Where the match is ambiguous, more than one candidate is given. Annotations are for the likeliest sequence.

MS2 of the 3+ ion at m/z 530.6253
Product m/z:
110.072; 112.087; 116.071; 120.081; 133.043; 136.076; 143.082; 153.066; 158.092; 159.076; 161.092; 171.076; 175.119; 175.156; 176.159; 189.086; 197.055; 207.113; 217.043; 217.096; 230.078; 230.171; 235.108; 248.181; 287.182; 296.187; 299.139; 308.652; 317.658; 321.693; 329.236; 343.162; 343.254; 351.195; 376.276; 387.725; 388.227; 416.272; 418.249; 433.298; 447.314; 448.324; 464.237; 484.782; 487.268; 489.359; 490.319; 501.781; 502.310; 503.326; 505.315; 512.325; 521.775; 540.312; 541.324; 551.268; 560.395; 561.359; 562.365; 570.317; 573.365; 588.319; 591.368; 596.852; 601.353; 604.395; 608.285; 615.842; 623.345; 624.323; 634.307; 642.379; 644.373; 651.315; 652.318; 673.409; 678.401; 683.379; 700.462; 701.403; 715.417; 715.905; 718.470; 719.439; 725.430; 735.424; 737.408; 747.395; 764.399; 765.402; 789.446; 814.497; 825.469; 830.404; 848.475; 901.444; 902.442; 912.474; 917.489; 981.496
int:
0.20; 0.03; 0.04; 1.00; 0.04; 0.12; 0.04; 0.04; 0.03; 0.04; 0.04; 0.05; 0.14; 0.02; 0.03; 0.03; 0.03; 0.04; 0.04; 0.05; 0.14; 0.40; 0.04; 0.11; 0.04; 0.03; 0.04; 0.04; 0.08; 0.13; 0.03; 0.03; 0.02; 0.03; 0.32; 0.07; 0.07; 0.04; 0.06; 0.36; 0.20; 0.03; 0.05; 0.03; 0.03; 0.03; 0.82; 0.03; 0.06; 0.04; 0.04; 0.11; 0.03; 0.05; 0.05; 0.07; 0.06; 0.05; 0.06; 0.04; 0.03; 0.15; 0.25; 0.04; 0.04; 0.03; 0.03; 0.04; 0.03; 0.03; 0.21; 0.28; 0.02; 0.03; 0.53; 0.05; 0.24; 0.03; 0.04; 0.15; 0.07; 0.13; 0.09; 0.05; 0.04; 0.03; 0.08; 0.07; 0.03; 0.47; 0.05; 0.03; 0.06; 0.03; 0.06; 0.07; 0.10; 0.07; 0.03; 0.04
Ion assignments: [(120.081, "Imm-F"), (490.319, "y3"), (652.318, "b4"), (765.402, "b5"), (230.171, "tag ion"), (433.298, "y2"), (376.276, "y1"), (591.368, "y4"), (678.401, "y5"), (634.307, "b4-H2O"), (588.319, "b4-CH4SO"), (701.403, "b5-CH4SO"), (737.408, "a5"), (747.395, "b5-H2O"), (551.268, "b3"), (912.474, "b6"), (848.475, "b6-CH4SO"), (825.469, "y6"), (171.076, "internal ST-H2O"), (217.096, "internal FS-H2O"), (464.237, "b2"), (287.182, "y4-H2O^2"), (159.076, "internal TG"), (235.108, "internal FS"), (207.113, "internal FS-CO"), (416.272, "y2-NH3"), (981.496, "b7-H2O"), (161.092, "internal ST-CO"), (189.086, "internal ST"), (296.187, "y4^2"), (624.323, "a4")]
Sequences that fit:
* (+229.16)-M(+15.99)SSTIFSTGGK(+229.16)	99%
Modified residues: a TMT 6/10/11-plex tag on the N-terminus, oxidation on M1 and a TMT 6/10/11-plex tag on K11
Explained intensity: 59%
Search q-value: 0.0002
Protein match: Serine/threonine-protein kinase PAK 2 (Pak2, Q64303)
Protein positions: 18-28
Order not shown by the fragments: M1-S2

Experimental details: Source species: Rattus norvegicus. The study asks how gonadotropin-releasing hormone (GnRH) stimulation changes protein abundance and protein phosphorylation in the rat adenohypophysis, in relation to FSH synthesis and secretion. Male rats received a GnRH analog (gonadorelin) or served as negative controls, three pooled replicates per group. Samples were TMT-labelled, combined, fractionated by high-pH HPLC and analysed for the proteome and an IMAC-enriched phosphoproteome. Sample details: material: adenohypophysis; multiplexed conditions: negative control and GnRH (gonadorelin) treated. Digestion of the proteins employed trypsin. Fragmentation was carried out by HCD, with Q Exactive HF as the instrument.